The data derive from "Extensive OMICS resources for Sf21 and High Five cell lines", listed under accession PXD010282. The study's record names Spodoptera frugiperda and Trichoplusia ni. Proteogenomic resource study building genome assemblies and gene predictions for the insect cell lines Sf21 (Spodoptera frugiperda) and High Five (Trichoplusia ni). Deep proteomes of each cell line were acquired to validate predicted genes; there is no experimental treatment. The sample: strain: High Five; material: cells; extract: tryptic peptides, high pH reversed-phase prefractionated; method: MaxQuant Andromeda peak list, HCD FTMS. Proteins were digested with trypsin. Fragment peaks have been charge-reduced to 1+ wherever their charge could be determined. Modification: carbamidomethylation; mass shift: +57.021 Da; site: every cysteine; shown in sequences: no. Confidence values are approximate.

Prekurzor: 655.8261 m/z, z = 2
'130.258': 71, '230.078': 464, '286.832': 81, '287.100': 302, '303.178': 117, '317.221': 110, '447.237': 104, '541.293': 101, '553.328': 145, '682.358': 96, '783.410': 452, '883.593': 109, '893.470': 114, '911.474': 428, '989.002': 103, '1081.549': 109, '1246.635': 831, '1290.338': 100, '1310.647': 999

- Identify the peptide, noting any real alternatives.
  NDGLQTEHIQR - firm, 99%

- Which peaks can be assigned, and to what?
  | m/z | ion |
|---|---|
| 303.18 | y2 |
| 553.33 | y4 |
| 682.36 | y5 |
| 783.41 | y6 |
| 911.47 | y7 |
| 541.29 | y9^2 |
| 230.08 | b2 |
| 287.10 | b3 |
| 893.47 | y7-H2O |
| 447.24 | y7-H2O^2 |
| 1310.65 | parent |

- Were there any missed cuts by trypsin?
  The peptide contains none.

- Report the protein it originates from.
  Adenylyltransferase and sulfurtransferase MOCS3 isoform X1 (LOC113508935, A0A7E5X5B7, Trichoplusia ni), residues 45 to 55.